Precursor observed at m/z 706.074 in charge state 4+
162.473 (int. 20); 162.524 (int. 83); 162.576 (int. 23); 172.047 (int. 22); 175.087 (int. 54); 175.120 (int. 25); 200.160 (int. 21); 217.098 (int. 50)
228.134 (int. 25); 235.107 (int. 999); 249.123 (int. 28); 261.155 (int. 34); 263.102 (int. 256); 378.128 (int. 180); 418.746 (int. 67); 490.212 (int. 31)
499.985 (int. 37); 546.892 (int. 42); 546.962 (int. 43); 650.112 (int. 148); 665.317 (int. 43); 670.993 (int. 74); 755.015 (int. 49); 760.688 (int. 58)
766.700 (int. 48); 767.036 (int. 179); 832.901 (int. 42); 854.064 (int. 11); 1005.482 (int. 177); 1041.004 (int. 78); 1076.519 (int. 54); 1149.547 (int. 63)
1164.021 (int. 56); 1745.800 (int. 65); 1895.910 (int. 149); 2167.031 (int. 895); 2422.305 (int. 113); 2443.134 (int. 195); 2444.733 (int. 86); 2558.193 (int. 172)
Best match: DFDFESANAQFNKEEIDREFQNK, very likely, 90%
Modified residues: none | Cleavages seen: 7 of 22 | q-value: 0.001 | Measured neutral mass: 2820.267 Da | Order not shown by the fragments: D1-F2, F4-S6, A9-R18, E19-Q21, N22-K23
Peak annotations: 235.107: a2, 261.155: y2, 263.102: b2, 378.128: b3, 665.317: y5, 1005.482: y16++, 1041.004: y17++, 1895.910: y15

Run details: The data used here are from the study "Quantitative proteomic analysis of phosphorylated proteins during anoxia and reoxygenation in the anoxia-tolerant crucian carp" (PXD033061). Source species: Carassius carassius. Protease: trypsin. Note that the instrument was Q Exactive.